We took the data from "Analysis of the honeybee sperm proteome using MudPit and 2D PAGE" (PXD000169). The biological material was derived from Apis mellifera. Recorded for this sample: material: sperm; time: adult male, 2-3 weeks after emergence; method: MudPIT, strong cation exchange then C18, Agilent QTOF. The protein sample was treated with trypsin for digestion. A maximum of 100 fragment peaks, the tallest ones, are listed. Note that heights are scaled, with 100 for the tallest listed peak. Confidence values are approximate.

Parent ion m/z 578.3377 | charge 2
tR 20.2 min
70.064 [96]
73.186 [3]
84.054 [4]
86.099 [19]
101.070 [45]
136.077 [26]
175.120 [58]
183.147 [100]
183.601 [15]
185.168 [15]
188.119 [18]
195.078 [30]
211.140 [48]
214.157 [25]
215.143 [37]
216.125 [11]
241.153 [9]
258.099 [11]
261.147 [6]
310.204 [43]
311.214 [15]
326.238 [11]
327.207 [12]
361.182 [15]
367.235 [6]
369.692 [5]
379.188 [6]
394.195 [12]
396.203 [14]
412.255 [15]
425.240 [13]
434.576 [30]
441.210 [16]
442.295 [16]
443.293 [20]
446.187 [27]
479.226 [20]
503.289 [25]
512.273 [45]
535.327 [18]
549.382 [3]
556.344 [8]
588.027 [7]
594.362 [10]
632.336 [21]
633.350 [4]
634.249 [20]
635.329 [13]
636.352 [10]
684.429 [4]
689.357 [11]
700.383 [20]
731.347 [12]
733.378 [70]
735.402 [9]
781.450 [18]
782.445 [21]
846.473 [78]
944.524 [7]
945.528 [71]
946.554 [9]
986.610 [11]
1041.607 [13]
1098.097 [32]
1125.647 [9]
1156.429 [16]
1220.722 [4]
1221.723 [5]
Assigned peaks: 175.120: y1, 503.289: y4, 632.336: y5, 733.378: y6, 846.473: y7, 945.528: y8, 211.140: b2, 310.204: b3, 1041.607: y9-NH3, 183.147: a2, 326.238: internal-LVI, 446.187: internal-TESQ, 70.064: imm P, 86.099: imm L/I, 101.070: imm Q, 633.350: y5 iso1
Putative IDs: {"PLVITESQIR": "99%"}
Mods: none; Theoretical neutral mass: 1154.6659 Da; Share of listed intensity explained: 49%; Bond coverage: 6 of 9; From protein: Ornithine aminotransferase, mitochondrial (410582, A0A7M7IW91); Measured neutral mass: 1154.661 Da